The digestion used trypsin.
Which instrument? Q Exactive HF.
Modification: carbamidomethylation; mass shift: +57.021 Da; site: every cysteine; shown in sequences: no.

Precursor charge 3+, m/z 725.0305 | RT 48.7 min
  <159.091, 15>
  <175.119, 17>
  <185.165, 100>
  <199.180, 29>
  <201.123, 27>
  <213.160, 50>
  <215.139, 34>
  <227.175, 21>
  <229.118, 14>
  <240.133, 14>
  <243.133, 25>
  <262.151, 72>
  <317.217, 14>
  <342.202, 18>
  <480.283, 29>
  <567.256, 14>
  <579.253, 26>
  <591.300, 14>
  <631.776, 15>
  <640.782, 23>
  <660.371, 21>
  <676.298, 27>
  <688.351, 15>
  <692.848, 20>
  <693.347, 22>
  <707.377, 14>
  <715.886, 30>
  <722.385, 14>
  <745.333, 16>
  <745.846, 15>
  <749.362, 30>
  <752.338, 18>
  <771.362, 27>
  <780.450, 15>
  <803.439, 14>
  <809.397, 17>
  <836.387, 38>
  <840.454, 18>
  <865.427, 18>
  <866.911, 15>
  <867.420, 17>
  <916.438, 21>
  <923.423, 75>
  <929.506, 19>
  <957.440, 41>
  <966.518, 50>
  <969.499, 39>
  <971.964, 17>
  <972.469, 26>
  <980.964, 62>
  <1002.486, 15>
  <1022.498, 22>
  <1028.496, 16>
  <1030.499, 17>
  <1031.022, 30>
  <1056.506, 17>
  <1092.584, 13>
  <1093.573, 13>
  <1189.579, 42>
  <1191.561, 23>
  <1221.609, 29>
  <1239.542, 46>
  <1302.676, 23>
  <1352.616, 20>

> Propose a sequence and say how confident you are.
IVEVDKHIGCVSSGLMADSR (prob. 0.99)

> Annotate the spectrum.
{"y1": 175.12, "a2": 185.17, "int(VE-CO)": 201.12, "b2": 213.16, "int(VE)": 229.12, "y2": 262.15, "b3": 342.20, "y5": 579.25, "y7": 749.36, "b7-H2O": 803.44, "y15++": 809.40, "y8": 836.39, "y16++": 866.91, "y16++ iso1": 867.42, "y17++": 916.44, "y9": 923.42, "y18-H2O++": 971.96, "y18-H2O++ iso1": 972.47, "y18++": 980.96, "y10": 1022.50, "y19++": 1030.50, "y12": 1239.54, "y13": 1352.62}
Likely interfering peptide: ERGEALAIEYGIK (2+), giving y3 317.22, y4 480.28, b8 840.45, b9 969.50, b11 1189.58, b12 1302.68